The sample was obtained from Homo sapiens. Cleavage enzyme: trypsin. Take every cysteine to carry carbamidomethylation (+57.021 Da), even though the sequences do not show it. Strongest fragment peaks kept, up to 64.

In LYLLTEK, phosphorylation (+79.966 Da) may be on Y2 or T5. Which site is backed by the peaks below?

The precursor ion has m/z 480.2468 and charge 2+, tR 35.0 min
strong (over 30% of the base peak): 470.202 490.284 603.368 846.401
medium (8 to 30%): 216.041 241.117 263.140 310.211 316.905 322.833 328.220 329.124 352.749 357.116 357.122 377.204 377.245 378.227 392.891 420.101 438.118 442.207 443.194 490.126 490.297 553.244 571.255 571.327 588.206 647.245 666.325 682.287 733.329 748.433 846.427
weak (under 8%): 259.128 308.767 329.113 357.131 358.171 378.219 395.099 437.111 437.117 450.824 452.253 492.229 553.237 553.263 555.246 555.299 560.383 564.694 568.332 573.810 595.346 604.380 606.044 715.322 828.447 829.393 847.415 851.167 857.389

The modification must be on Y2, not on T5, to fit b3 at 470.202, y4 at 490.284 and y5 at 603.368. The answer is Y2, corresponding to LY[+79.9663]LLTEK.

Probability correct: 0.95
Identified fragments:
377.204: y3
490.284: y4
603.368: y5
846.401: y6
357.122: b2
470.202: b3
259.128: y2-NH3
666.325: b5-H2O
329.124: a2
442.207: a3
310.211: int. LLT-H2O
328.220: int. LLT
571.255: int. Y[+79.9663]LLT
216.041: immonium Y(ph)